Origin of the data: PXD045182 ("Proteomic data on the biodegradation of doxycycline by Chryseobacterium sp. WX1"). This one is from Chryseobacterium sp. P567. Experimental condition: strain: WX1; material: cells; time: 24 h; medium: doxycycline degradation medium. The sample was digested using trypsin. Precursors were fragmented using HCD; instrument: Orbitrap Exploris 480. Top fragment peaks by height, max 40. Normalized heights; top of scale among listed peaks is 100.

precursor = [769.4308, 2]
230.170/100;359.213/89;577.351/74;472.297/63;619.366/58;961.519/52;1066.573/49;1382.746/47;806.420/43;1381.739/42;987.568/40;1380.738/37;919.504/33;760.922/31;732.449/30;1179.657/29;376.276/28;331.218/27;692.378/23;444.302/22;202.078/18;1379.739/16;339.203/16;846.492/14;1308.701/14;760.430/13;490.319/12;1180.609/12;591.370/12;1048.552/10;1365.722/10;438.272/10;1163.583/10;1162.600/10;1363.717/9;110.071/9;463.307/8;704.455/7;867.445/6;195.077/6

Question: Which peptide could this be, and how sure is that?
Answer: {"(tmt)-EIFLNDSNK(tmt)": 0.90}

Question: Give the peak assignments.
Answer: 230.170: tag ion | 331.218: a1+ | 359.213: b1+ | 376.276: y1+ | 444.302: a2+ | 472.297: b2+ | 490.319: y2+ | 577.351: y3+ | 591.370: a3+ | 619.366: b3+ | 692.378: y4+ | 704.455: a4+ | 732.449: b4+ | 760.430: prec-H2O++ | 760.922: prec-NH3++ | 806.420: y5+ | 846.492: b5+ | 919.504: y6+ | 961.519: b6+ | 1048.552: b7+ | 1066.573: y7+ | 1162.600: b8+ | 1179.657: y8+

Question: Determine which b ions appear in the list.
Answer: b1, b2, b3, b4, b5, b6, b7 and b8.

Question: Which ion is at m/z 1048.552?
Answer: Ion b7+ is the peak at m/z 1048.552: the first 7 residues (EIFLNDS), charge 1+.

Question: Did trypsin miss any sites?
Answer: No.